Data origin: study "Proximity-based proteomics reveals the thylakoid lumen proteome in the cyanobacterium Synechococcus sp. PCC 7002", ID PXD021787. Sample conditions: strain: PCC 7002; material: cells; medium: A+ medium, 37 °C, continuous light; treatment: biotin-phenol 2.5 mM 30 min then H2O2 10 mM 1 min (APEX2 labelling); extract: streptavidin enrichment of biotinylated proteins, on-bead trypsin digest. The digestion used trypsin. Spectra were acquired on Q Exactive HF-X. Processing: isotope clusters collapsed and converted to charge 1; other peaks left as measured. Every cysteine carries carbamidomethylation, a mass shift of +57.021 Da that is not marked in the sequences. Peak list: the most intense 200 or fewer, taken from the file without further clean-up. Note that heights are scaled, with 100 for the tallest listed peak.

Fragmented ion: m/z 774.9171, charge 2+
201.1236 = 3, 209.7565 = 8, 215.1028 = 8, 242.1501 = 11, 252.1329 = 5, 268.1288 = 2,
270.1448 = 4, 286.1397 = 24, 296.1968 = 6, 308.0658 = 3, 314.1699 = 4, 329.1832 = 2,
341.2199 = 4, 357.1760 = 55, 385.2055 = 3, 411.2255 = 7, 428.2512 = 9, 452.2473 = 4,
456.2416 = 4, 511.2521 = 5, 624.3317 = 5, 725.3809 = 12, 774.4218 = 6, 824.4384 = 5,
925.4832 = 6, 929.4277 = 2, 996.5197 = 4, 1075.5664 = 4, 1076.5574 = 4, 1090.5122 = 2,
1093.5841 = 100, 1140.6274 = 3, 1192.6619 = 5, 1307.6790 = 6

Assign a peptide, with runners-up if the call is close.
AAVDVPATVTLNSYK, almost certain, 99%

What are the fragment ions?
201.12: internal TV, 215.10: internal VD, 242.15: b(3), 252.13: internal PAT-H2O, 270.14: internal PAT, 286.14: internal AVD, 314.17: internal VDV, 329.18: a(4), 357.18: b(4), 385.21: internal AVDV, 411.23: internal VDVP, 428.25: a(5), 456.24: b(5), 511.25: y(4), 624.33: b(7), 725.38: b(8), 824.44: b(9), 925.48: b(10), 996.52: y(9), 1075.57: y(10)-H2O, 1076.56: y(10)-NH3, 1093.58: y(10), 1192.66: y(11), 1307.68: y(12)